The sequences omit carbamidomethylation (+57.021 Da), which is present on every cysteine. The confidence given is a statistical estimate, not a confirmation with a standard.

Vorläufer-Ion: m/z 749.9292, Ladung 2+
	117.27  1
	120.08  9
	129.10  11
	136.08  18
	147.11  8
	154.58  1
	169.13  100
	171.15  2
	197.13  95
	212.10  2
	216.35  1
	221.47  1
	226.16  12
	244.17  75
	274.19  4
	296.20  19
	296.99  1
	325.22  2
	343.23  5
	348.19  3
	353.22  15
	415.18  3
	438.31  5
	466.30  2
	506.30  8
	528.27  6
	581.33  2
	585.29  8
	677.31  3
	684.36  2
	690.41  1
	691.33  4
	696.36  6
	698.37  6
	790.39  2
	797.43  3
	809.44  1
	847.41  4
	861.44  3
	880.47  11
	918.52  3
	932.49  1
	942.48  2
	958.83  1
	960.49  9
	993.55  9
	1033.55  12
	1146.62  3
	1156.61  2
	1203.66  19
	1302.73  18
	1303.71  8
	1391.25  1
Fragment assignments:
y1	147.11
y2	244.17
y3	343.23
y4	506.30
y6	690.41
y8	918.52
y9	1033.55
y11	1203.66
y12	1302.73
b2	197.13
b3	296.20
b4	353.22
b5	466.30
b6	581.33
b7	696.36
b8	809.44
b9	880.47
b10	993.55
b11	1156.61
y1-H2O	129.10
y2-H2O	226.16
y3-H2O	325.22
a2	169.13
a5	438.31
int(AIY)	348.19
int(DDLA)	415.18
immonium Y	136.08
Suggested sequence: PVVGIDDLAIYVPK [confident]
Modified residues: none
Chemical formula: C71H115N15O20
Monoisotopic mass: 1497.8443 Da
Mass error: -0.3 ppm
Share of listed intensity explained: 84%
Bond coverage: 12 of 13
Termini: one end was not made by the enzyme
Order taken from the database: P1-V2

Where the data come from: The sample was taken from Nitrososphaera viennensis EN76. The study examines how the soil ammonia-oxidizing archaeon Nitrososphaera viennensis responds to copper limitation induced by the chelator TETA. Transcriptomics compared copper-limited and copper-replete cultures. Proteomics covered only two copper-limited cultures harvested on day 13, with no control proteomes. Conditions of this sample: strain: EN76; material: cells; treatment: copper limitation (TETA chelator); time: 13 days; extract: TRIzol protein extract. Enzymatic digestion was performed using trypsin. MS instrument: Q Exactive Plus. These are deconvoluted peaks, so an ion of higher charge, the precursor included, can appear at its 1+ m/z.